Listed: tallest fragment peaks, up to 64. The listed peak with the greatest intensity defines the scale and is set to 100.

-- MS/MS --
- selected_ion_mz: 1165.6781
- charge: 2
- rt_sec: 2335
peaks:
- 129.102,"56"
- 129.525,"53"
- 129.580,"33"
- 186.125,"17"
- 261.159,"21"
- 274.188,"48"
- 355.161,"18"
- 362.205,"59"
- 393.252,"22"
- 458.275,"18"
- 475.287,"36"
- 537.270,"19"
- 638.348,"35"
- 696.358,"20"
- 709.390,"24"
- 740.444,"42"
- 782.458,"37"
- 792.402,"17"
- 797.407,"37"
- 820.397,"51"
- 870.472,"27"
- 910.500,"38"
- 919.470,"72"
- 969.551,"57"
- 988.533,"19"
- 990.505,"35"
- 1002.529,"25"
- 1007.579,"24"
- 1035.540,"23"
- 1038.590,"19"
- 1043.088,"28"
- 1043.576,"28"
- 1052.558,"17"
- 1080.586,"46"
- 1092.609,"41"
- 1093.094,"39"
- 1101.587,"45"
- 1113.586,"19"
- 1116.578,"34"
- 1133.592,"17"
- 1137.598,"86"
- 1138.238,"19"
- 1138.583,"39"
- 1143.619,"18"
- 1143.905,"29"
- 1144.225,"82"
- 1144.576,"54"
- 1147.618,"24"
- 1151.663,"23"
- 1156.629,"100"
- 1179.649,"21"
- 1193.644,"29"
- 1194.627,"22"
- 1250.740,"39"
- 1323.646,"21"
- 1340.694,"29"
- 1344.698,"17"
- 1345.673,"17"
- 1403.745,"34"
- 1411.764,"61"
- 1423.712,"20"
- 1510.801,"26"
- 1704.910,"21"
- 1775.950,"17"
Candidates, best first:
- RLPVVSEEKLVGIITSTDFVK (confidence 90%)
PTMs: none | Elemental formula: C106H180N26O32 | Error: +6.8 ppm | Cleavages seen: 9 of 20 | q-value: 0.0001 | Protein's organism: Methanococcus maripaludis
Annotated peaks: 393.252 [y3] | 696.358 [y6] | 797.407 [y7] | 1080.586 [y10] | 1179.649 [y11] | 910.500 [b8] | 1038.590 [b9] | 1151.663 [b10] | 1250.740 [b11] | 969.551 [b18^2] | 1043.088 [b19^2] | 1092.609 [b20^2] | 129.102 [y1-H2O]

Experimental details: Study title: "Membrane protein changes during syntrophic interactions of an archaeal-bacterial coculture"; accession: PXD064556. Species in the dataset: Nitratidesulfovibrio vulgaris str. Hildenborough and Methanococcus maripaludis S2. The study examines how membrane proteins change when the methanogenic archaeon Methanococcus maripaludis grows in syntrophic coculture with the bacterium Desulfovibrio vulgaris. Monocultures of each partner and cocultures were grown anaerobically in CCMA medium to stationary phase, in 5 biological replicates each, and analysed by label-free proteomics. The sample: treatment: monoculture; material: whole cells; medium: CCMA medium, anaerobic, 37 °C; time: stationary phase. Proteins were proteolysed with trypsin. Peptides were fragmented with HCD and the spectra were recorded on Orbitrap Exploris 480.